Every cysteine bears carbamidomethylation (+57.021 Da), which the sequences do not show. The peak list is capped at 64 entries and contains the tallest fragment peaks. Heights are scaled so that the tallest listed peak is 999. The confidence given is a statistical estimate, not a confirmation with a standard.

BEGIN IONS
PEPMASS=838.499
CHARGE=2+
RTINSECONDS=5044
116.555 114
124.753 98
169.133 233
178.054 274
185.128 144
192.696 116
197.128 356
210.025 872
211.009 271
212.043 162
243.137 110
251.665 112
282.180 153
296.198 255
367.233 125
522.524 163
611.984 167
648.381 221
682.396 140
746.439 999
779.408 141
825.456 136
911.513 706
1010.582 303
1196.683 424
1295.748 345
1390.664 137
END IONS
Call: ALPVVSVVPKHVATMK
Estimated confidence: probable
Molecular formula: C77H134N20O19S
Cleavages seen: 6 of 15
Peak assignments: 169.13 = internal PV-CO, 185.13 = b2, 197.13 = internal PV, 282.18 = b3, 296.20 = internal PVV, 648.38 = y12++, 746.44 = y14++, 911.51 = y8, 1010.58 = y9, 1196.68 = y11, 1295.75 = y12

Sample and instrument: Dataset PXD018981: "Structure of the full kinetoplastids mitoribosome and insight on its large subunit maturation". The study's record names Leishmania tarentolae and Trypanosoma cruzi cruzi. Digest: trypsin. Acquired on Q Exactive.